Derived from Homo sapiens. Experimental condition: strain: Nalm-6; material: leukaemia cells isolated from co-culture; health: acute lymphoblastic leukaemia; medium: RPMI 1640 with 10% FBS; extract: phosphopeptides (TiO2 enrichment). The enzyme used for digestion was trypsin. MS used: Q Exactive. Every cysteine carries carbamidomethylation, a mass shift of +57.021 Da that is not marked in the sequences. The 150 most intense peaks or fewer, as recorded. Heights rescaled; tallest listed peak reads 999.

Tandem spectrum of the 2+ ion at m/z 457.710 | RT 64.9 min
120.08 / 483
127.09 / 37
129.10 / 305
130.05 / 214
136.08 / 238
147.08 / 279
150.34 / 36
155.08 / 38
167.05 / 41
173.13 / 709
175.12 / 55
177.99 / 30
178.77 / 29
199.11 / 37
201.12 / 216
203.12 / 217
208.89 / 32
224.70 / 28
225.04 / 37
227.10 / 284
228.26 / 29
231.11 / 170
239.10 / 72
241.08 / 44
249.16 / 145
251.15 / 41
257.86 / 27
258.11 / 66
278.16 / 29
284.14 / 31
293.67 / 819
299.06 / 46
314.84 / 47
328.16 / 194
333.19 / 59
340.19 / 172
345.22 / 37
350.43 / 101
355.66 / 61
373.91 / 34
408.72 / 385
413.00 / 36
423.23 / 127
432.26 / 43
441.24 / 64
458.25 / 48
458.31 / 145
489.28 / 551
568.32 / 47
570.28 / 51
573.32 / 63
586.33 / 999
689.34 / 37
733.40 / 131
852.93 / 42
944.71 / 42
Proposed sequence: T(ph)FPGVASR (0.99)
Mods: phosphorylation on T1
Theoretical neutral mass: 913.4059 Da
Explained intensity: 47%
Backbone bonds with an ion: 5 of 7
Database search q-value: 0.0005
From protein: Cell division cycle-associated protein 7 (CDCA7, Q9BWT1)
Residues: 163-170
Species: Homo sapiens
Observed mass: 913.405 Da
Residues whose order the peaks leave open: G4-V5, A6-S7
Labelled peaks: 120.08 imm(F); 127.09 PG-CO internal; 155.08 PG internal; 175.12 y1; 231.11 b2-H3PO4; 293.67 y6++; 328.16 b3-H3PO4; 333.19 y3; 408.72 precursor-H3PO4++; 489.28 y5; 568.32 y6-H2O; 586.33 y6; 733.40 y7